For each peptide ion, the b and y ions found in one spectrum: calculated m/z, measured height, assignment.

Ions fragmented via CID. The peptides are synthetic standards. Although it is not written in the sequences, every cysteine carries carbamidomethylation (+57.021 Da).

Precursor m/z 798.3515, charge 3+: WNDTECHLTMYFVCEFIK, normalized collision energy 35
<pre>
260.197|6 (y2)
268.658|1 (y4 2+)
301.130|4 (b2)
348.673|2 (y5 2+)
398.207|3 (y6 2+)
407.265|9 (y3)
416.156|3 (b3)
471.741|9 (y7 2+)
517.204|2 (b4)
528.714|1 (b8 2+)
536.308|17 (y4)
553.273|9 (y8 2+)
579.238|7 (b9 2+)
618.793|6 (y9 2+)
644.758|10 (b10 2+)
646.247|4 (b5)
669.317|6 (y10 2+)
696.339|53 (y5)
725.859|9 (y11 2+)
726.290|22 (b11 2+)
806.277|1 (b6)
849.358|8 (b13 2+)
874.404|19 (y13 2+)
929.373|2 (b14 2+)
938.925|10 (y14 2+)
942.475|60 (y7)
943.336|32 (b7)
989.449|30 (y15 2+)
993.895|5 (b15 2+)
1046.963|100 (y16 2+)
1056.420|6 (b8)
1067.429|12 (b16 2+)
1103.984|21 (y17 2+)
1105.539|37 (y8)
1123.971|26 (b17 2+)
1157.468|5 (b9)
1236.579|17 (y9)
1288.509|4 (b10)
1337.627|9 (y10)
1450.711|3 (y11)
1451.572|5 (b11)
</pre>

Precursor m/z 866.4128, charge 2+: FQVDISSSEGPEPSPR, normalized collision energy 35
<pre>
272.172|5 (y2)
276.134|13 (b2)
359.204|1 (y3)
375.203|6 (b3)
456.257|41 (y4)
490.230|9 (b4)
585.299|4 (y5)
603.314|19 (b5)
682.352|26 (y6)
690.346|9 (b6)
728.849|7 (y14 2+)
739.373|67 (y7)
777.378|6 (b7)
792.879|1 (y15 2+)
955.448|25 (y9)
993.452|20 (b9)
1042.480|37 (y10)
1050.474|12 (b10)
1129.512|100 (y11)
1242.596|16 (y12)
1276.569|23 (b12)
1357.623|31 (y13)
1456.691|30 (y14)
1460.654|10 (b14)
</pre>

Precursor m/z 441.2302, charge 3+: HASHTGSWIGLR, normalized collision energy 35
<pre>
173.116|39 (y3 2+)
175.119|20 (y1)
209.103|12 (b2)
217.101|14 (b4 2+)
229.658|2 (y4 2+)
267.625|39 (b5 2+)
288.203|6 (y2)
296.135|24 (b3)
322.698|8 (y5 2+)
339.651|29 (b7 2+)
345.224|100 (y3)
433.194|80 (b4)
458.309|82 (y4)
489.233|18 (b9 2+)
517.744|16 (b10 2+)
534.242|4 (b5)
557.294|12 (y10 2+)
574.286|8 (b11 2+)
592.812|14 (y11 2+)
644.388|41 (y5)
678.295|10 (b7)
731.420|33 (y6)
788.441|37 (y7)
864.375|6 (b8)
889.489|4 (y8)
</pre>

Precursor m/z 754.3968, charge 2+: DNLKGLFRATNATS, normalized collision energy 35
<pre>
230.077|8 (b2)
343.161|8 (b3)
471.256|2 (b4)
472.769|2 (b8 2+)
490.762|1 (y9 2+)
493.225|2 (y5)
508.288|3 (b9 2+)
519.272|2 (y10 2+)
528.278|6 (b5)
558.812|3 (b10 2+)
564.262|2 (y6)
583.320|24 (y11 2+)
615.833|11 (b11 2+)
639.862|8 (y12 2+)
641.362|10 (b6)
651.352|22 (b12 2+)
696.883|32 (y13 2+)
701.875|41 (b13 2+)
720.363|14 (y7)
788.430|4 (b7)
867.432|31 (y8)
944.531|11 (b8)
980.516|12 (y9)
1015.568|8 (b9)
1037.537|100 (y10)
1116.616|9 (b10)
1165.632|13 (y11)
1230.659|2 (b11)
1301.696|3 (b12)
</pre>

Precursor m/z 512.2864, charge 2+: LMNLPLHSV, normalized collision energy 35
<pre>
205.118|3 (y2)
228.134|5 (y4 2+)
245.132|21 (b2)
342.177|9 (y3)
359.175|25 (b3)
390.224|7 (y7 2+)
410.231|3 (b7 2+)
453.747|51 (b8 2+)
455.261|15 (y4)
472.259|48 (b4)
552.314|100 (y5)
569.312|1 (b5)
665.398|19 (y6)
682.396|2 (b6)
779.441|85 (y7)
819.455|2 (b7)
906.487|4 (b8)
910.482|5 (y8)
</pre>

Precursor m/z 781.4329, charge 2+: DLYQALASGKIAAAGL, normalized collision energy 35
<pre>
260.160|4 (y3)
331.198|7 (y4)
392.182|1 (b3)
402.235|4 (y5)
515.319|3 (y6)
520.240|2 (b4)
524.277|2 (b10 2+)
580.819|3 (b11 2+)
585.846|3 (y13 2+)
591.277|7 (b5)
616.338|8 (b12 2+)
643.414|9 (y7)
651.856|27 (b13 2+)
667.377|7 (y14 2+)
687.375|100 (b14 2+)
700.435|23 (y8)
704.361|14 (b6)
715.886|63 (b15 2+)
723.919|12 (y15 2+)
787.467|7 (y9)
858.504|15 (y10)
862.430|15 (b8)
919.452|3 (b9)
971.588|7 (y11)
1042.625|4 (y12)
1047.547|6 (b10)
1160.631|11 (b11)
1170.684|2 (y13)
1231.668|22 (b12)
1302.705|18 (b13)
1333.747|1 (y14)
1373.742|1 (b14)
</pre>

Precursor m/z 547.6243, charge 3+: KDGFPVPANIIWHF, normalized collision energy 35
<pre>
166.086|2 (y1)
244.129|1 (b2)
273.140|12 (b5 2+)
301.658|5 (y4 2+)
303.145|5 (y2)
322.674|11 (b6 2+)
358.200|3 (y5 2+)
371.200|9 (b7 2+)
406.719|15 (b8 2+)
415.221|9 (y6 2+)
448.219|31 (b4)
463.740|18 (b9 2+)
489.224|38 (y3)
499.266|100 (y8 2+)
520.282|71 (b10 2+)
576.824|18 (b11 2+)
597.327|3 (y10 2+)
602.309|84 (y4)
644.340|84 (b6)
669.864|9 (b12 2+)
670.861|3 (y11 2+)
715.393|10 (y5)
738.393|43 (b13 2+)
756.885|2 (y13 2+)
812.430|9 (b8)
829.436|14 (y6)
900.473|3 (y7)
926.473|10 (b9)
997.525|25 (y8)
1039.557|4 (b10)
</pre>

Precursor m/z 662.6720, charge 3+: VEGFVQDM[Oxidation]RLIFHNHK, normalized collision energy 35
<pre>
229.118|5 (b2)
286.140|3 (b3)
433.208|2 (b4)
454.759|2 (y7 2+)
532.277|2 (b5)
535.274|2 (y4)
539.753|2 (b9 2+)
596.295|4 (b10 2+)
606.327|10 (y9 2+)
682.342|5 (y5)
727.870|13 (y11 2+)
775.362|3 (b7)
777.404|22 (y12 2+)
794.901|1 (b13 2+)
795.426|3 (y6)
850.938|6 (y13 2+)
851.922|3 (b14 2+)
879.449|100 (y14 2+)
920.452|8 (b15 2+)
943.970|14 (y15 2+)
</pre>

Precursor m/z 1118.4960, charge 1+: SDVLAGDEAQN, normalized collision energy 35
<pre>
461.199|2 (y4)
486.256|5 (b5)
576.226|1 (y5)
633.247|13 (y6)
658.304|12 (b7)
704.285|16 (y7)
787.347|31 (b8)
817.369|10 (y8)
858.384|55 (b9)
986.443|100 (b10)
</pre>

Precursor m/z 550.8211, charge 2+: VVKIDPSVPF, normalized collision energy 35
<pre>
263.139|66 (y2)
362.207|1 (y3)
440.323|2 (b4)
468.282|4 (b9 2+)
652.403|1 (b6)
661.319|1 (y6)
739.435|2 (b7)
774.403|2 (y7)
838.503|100 (b8)
902.498|4 (y8)
</pre>

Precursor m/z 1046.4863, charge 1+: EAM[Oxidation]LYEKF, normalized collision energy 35
<pre>
294.181|5 (y2)
348.122|17 (b3)
423.224|22 (y3)
461.206|19 (b4)
586.287|48 (y4)
624.270|76 (b5)
699.371|35 (y5)
753.312|100 (b6)
846.407|28 (y6)
881.407|27 (b7)
917.444|22 (y7)
</pre>

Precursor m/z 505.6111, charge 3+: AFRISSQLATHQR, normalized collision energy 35
<pre>
175.119|13 (y1)
219.113|4 (b2)
220.622|12 (y3 2+)
244.653|6 (b4 2+)
271.146|23 (y4 2+)
288.169|6 (b5 2+)
303.178|23 (y2)
306.664|19 (y5 2+)
331.685|12 (b6 2+)
363.206|12 (y6 2+)
375.214|12 (b3)
395.714|27 (b7 2+)
427.236|17 (y7 2+)
440.236|48 (y3)
452.256|35 (b8 2+)
470.752|35 (y8 2+)
487.775|96 (b9 2+)
488.298|71 (b4)
538.298|13 (b10 2+)
541.284|98 (y4)
570.810|12 (y10 2+)
575.330|13 (b5)
606.828|10 (b11 2+)
612.321|100 (y5)
648.860|19 (y11 2+)
662.362|21 (b6)
670.857|13 (b12 2+)
722.394|8 (y12 2+)
725.405|27 (y6)
790.421|52 (b7)
853.464|2 (y7)
903.505|15 (b8)
974.542|12 (b9)
1075.589|6 (b10)
</pre>

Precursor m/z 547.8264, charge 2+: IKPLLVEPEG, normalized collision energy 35
<pre>
205.082|9 (y2)
242.186|17 (b2)
302.135|32 (y3)
339.239|2 (b3)
431.177|45 (y4)
445.789|3 (b8 2+)
452.323|6 (b4)
491.284|1 (y9 2+)
510.310|15 (b9 2+)
530.246|12 (y5)
565.407|9 (b5)
643.330|8 (y6)
664.476|100 (b6)
793.518|33 (b7)
853.467|75 (y8)
890.571|1 (b8)
</pre>